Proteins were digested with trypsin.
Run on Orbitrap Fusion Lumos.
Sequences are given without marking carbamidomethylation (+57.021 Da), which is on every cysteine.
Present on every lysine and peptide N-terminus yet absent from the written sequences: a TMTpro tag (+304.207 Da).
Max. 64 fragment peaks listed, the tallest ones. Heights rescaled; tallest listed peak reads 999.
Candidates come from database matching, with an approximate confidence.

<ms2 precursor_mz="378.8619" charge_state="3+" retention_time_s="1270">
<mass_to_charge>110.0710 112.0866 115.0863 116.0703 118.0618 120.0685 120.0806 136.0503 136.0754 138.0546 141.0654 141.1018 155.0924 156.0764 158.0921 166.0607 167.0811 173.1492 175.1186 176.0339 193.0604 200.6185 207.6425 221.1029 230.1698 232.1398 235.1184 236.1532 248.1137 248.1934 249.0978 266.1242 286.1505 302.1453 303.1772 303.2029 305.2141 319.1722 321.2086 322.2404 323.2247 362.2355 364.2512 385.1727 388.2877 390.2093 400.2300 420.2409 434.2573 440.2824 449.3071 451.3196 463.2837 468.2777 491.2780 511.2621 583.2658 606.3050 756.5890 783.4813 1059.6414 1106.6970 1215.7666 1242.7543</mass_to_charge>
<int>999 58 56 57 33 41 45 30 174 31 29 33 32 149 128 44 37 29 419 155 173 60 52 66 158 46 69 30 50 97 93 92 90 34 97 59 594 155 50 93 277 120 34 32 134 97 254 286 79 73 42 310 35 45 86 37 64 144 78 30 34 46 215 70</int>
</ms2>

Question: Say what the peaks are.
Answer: 112.0866: imm(R-NH3), 158.0921: y(1)-NH3, 175.1186: y(1), 200.6185: y(3)^2, 286.1505: y(2)-NH3, 303.1772: y(2), 305.2141: intact tag, 400.2300: y(3), 420.2409: b(1), 463.2837: a(2), 491.2780: b(2), 511.2621: y(4)-H2O, 606.3050: b(3)

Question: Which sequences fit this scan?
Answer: DADEPQR (very strong)

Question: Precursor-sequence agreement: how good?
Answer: Compared with the calculated m/z (378.8619), the error amounts to +0.1 ppm.

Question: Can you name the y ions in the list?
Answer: y1, y2 and y3.